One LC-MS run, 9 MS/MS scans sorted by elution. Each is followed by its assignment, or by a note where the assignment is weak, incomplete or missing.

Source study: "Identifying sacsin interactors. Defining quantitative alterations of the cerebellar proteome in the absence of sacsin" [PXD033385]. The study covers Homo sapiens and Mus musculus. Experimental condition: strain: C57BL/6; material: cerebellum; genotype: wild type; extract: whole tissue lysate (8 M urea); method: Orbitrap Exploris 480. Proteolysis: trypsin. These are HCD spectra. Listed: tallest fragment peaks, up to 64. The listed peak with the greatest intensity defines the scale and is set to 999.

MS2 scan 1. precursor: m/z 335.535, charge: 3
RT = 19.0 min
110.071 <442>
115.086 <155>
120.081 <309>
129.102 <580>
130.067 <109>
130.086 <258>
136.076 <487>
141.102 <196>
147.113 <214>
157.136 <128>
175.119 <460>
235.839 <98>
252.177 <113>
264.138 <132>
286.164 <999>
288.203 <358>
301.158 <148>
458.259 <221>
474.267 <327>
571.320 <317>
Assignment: no confident match

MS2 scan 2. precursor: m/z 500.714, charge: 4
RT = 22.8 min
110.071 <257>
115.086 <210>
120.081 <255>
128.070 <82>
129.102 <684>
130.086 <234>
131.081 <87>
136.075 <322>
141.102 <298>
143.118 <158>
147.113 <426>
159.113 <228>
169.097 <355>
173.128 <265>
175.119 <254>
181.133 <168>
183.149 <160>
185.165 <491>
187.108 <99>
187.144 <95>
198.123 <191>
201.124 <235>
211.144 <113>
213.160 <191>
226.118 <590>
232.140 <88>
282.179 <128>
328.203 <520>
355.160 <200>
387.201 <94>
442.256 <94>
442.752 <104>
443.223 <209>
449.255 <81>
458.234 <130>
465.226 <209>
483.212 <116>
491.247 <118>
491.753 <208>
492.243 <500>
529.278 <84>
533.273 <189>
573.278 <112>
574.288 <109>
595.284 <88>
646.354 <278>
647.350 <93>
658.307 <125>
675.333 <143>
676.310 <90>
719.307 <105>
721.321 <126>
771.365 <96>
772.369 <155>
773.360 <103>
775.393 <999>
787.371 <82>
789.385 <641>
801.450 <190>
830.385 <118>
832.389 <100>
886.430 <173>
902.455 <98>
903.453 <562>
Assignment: no confident match

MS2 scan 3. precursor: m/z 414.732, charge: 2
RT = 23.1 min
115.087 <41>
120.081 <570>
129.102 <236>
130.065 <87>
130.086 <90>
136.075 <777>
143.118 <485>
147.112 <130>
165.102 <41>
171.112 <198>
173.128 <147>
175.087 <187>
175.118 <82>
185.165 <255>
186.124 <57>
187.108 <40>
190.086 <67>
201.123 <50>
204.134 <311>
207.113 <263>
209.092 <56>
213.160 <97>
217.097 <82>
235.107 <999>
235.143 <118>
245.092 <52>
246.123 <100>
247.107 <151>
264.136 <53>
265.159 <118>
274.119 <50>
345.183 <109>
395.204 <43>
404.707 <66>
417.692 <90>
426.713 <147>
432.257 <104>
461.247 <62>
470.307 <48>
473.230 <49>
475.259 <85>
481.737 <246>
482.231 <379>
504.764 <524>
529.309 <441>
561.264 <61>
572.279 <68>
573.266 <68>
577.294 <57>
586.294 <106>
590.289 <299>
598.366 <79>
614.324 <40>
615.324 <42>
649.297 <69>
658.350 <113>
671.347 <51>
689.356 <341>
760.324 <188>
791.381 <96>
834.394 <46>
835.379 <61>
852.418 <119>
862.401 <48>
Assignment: GIEPGSLR, more likely than not
What each peak is:
143.118 → a2
171.112 → b2
175.118 → y1
265.159 → y5 2+
432.257 → y4
529.309 → y5
658.350 → y6
Probable second peptide in the scan: DFQYVDRDGK, 3+, precursor 414.86. Ions: y1 147.112, y2 204.134, y4 475.259, y5 590.289, y6 689.356, y7 852.418

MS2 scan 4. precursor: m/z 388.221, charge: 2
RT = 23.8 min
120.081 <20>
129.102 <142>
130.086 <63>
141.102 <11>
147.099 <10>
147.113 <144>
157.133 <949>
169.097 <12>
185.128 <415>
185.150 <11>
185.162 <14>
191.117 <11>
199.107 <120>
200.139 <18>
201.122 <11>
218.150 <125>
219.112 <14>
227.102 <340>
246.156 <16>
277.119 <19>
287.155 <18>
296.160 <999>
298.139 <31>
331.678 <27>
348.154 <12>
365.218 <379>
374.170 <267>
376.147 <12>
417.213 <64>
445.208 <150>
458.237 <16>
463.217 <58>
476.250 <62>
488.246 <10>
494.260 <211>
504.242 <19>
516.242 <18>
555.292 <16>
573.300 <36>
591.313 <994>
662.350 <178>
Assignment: LAPEFAK, highly likely
Elemental formula: C37H58N8O10 | Calculated mass: 774.4276 Da | Explained intensity: 96%
What each peak is:
120.081 → immonium F
129.102 → y1-H2O
130.086 → y1-NH3
141.102 → int. AP-CO
147.113 → y1
157.133 → a2
169.097 → int. AP
185.128 → b2
191.117 → int. FA-CO
199.107 → int. PE-CO
200.139 → y2-H2O
201.122 → y2-NH3
218.150 → y2
219.112 → int. FA
227.102 → int. PE
277.119 → int. EF
287.155 → y5-H2O 2+
296.160 → y5 2+
298.139 → int. APE
331.678 → y6 2+
348.154 → int. EFA
365.218 → y3
374.170 → int. PEF
445.208 → int. APEF
476.250 → y4-H2O
494.260 → y4
573.300 → y5-H2O
591.313 → y5
662.350 → y6

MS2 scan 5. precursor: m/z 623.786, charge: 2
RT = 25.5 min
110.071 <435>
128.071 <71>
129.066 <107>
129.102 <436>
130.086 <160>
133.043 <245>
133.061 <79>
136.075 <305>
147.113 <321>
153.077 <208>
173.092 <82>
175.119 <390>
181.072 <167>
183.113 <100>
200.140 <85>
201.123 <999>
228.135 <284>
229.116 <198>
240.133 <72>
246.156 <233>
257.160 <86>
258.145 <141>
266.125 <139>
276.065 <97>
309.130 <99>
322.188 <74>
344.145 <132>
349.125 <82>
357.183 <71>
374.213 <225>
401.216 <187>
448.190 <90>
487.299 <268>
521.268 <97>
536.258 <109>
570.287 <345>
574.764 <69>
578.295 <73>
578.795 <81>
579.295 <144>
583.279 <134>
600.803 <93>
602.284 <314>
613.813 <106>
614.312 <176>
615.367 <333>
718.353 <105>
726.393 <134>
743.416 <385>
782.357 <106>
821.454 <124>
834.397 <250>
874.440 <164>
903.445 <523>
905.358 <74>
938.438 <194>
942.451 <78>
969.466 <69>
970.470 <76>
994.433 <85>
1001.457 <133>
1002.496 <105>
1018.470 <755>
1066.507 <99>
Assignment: no reliable match
Part of the spectrum fits: DLDC(+57.02)QQLQAR, 2+, precursor 623.80. Ions: y1 175.119, y2 246.156, b3 344.145, y3 374.213, y4 487.299, y6 743.416, y7 903.445, y8 1018.470

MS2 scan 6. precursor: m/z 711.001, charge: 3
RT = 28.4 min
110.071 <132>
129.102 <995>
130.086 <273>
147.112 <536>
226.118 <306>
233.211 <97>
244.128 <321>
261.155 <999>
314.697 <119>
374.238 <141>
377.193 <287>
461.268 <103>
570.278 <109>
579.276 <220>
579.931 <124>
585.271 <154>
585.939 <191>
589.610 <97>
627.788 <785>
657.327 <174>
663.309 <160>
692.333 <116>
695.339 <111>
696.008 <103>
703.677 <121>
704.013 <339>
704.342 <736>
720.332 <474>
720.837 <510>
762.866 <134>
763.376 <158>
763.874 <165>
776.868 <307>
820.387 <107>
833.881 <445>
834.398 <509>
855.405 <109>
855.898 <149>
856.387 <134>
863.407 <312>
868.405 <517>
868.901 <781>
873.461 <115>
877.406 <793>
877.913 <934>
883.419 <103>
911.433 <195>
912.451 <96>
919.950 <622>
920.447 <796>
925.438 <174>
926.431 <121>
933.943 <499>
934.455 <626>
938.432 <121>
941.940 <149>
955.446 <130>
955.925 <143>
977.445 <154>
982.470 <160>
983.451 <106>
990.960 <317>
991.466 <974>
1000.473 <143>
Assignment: unassigned

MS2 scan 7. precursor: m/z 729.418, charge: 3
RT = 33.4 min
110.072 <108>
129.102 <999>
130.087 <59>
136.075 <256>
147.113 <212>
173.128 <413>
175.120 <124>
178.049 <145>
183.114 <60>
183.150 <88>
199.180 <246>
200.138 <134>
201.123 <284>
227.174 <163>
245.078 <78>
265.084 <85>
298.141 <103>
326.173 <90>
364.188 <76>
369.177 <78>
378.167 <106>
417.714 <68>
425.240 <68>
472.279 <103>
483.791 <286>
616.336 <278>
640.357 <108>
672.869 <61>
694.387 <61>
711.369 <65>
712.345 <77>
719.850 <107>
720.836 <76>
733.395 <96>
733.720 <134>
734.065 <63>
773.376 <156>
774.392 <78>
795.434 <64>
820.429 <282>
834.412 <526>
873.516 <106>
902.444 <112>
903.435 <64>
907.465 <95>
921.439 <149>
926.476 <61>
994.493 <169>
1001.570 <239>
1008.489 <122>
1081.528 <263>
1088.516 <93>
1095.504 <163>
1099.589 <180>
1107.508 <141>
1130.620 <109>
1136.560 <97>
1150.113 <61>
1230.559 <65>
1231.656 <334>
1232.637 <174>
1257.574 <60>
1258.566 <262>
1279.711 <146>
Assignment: unidentified

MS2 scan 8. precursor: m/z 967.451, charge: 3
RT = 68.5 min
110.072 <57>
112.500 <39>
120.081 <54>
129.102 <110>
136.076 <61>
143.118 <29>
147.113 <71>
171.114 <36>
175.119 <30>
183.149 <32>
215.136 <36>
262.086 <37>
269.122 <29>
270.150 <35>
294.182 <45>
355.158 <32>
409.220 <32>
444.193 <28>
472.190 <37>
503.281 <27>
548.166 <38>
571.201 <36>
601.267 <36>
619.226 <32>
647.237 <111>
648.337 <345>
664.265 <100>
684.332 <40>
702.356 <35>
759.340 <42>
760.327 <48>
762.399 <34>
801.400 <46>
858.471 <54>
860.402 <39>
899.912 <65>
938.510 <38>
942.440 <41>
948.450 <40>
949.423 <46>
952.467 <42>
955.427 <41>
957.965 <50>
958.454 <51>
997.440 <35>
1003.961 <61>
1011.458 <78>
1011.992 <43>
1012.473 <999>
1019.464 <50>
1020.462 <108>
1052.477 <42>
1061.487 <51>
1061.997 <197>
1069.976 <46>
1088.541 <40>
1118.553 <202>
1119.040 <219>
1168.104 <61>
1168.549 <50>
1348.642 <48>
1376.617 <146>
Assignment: no reliable match

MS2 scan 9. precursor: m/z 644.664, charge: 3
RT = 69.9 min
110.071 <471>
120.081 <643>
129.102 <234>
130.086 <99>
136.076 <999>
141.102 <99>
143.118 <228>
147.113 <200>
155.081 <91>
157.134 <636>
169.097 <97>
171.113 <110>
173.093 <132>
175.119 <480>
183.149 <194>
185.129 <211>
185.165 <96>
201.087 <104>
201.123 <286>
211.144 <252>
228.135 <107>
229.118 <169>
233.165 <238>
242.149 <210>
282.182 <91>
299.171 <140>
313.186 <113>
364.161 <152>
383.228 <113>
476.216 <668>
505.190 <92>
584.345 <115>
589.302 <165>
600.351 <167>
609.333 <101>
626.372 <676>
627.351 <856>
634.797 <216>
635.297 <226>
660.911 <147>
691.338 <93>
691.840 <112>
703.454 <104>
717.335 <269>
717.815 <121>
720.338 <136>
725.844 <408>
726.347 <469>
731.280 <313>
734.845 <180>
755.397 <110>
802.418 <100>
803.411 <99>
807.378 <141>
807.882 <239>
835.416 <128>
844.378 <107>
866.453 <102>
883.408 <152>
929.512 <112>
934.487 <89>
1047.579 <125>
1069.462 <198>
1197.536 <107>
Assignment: unidentified